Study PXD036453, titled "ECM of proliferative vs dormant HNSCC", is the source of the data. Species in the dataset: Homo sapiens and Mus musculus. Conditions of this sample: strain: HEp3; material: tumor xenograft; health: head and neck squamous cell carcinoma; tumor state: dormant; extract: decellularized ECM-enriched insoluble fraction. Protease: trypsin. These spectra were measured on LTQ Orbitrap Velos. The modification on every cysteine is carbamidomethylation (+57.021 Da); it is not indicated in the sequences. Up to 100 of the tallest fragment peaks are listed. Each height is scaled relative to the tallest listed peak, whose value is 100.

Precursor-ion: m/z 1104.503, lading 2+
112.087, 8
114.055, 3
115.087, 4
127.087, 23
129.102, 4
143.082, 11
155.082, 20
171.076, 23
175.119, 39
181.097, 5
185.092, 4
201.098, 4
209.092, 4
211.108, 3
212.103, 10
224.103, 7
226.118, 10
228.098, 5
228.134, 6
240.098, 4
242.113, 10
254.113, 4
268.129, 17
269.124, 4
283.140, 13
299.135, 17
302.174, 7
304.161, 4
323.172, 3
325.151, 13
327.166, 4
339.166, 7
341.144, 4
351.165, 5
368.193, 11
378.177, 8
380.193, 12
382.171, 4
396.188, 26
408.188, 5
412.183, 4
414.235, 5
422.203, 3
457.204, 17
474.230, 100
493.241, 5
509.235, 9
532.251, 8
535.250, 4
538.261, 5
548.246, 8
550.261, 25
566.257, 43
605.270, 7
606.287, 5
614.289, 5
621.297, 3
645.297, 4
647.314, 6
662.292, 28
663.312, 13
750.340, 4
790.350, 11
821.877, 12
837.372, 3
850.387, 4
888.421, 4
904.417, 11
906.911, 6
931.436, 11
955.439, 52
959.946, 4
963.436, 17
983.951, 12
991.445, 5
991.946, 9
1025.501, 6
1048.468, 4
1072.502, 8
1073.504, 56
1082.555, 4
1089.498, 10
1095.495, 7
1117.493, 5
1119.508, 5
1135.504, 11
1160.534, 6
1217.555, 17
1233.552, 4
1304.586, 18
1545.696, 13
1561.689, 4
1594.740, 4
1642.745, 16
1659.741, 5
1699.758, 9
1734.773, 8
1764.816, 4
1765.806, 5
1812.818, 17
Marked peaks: 175.119 = y1 +R; 304.161 = y2 +E; 474.230 = y4 +P(ox)G; 605.270 = y5 +M; 662.292 = y6 +G; 790.350 = y7 +Q; 1073.504 = y10 +P(ox)GL; 1160.534 = y11 +S; 1217.555 = y12 +G; 1304.586 = y13 +S; 1545.696 = y16 +P(ox)GA; 1642.745 = y17 +P; 821.877 = y17^2; 1699.758 = y18 +G; 850.387 = y18^2; 1812.818 = y19 +P(ox); 906.911 = y19^2; 955.439 = y20^2 +P; 983.951 = y21^2 +G; 171.076 = b2 +GP(ox); 242.113 = b3 +A; 299.135 = b4 +G; 396.188 = b5 +P; 509.235 = b6 +P(ox); 566.257 = b7 +G; 663.312 = b8 +P; 904.417 = b11 +P(ox)GA; 991.445 = b12 +S; 1048.468 = b13 +G; 1135.504 = b14 +S; 1734.773 = b20; 457.204 = y4-NH3; 224.103 = b3-H2O; 378.177 = b5-H2O; 548.246 = b7-H2O; 645.297 = b8-H2O; 1117.493 = b14-H2O; 143.082 = a2; 368.193 = a5; 538.261 = a7; 1095.495 = p-H2O^2; 127.087 = GP-CO internal; 155.082 = GP internal; 185.092 = P(ox)A internal; 211.108 = PP(ox) internal; 226.118 = AGP internal; 268.129 = GPP(ox) internal; 325.151 = GPP(ox)G internal; 339.166 = P(ox)AGP internal; 535.250 = PP(ox)GPP(ox)G internal; 112.087 = R-NH3 immonium
Ranked matches:
1. GP(ox)AGPP(ox)GPP(ox)GASGSP(ox)GLQGMP(ox)GER, weak, 60%
2. GPAGP(ox)P(ox)GPP(ox)GASGSP(ox)GLQGMP(ox)GER, very weak, 10%
Positional isomers that this scan does not fully resolve.
Neutral mass: 2206.991 Da